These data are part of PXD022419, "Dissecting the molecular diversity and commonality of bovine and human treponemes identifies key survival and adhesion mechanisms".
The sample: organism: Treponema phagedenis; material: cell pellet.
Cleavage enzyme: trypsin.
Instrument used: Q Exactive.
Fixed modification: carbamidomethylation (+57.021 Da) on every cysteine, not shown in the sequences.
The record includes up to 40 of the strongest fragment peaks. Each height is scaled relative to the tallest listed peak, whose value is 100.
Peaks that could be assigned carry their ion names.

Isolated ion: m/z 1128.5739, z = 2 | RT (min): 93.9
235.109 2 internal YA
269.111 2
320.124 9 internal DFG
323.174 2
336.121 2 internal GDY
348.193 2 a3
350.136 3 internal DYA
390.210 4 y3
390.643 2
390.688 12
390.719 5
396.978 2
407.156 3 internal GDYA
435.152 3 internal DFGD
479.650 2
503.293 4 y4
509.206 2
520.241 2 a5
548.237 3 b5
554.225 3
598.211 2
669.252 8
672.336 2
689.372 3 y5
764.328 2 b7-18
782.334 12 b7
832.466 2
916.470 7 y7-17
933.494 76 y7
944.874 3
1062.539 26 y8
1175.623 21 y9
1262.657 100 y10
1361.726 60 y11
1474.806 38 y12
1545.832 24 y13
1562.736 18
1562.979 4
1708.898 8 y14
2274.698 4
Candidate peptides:
1. IDFGDYALVSLEPFWLTNR | very high
Molecular formula: C107H154N24O30 | Theoretical neutral mass: 2255.1263 Da | Mass error: +3.1 ppm | Bonds covered: 11 of 18 | From protein: Large ribosomal subunit protein uL16 (rplP, A0A0B7GX64) | Residues: 28-46 | Order not fixed by the main ion series: I1-D5, P13-F14, T17-R19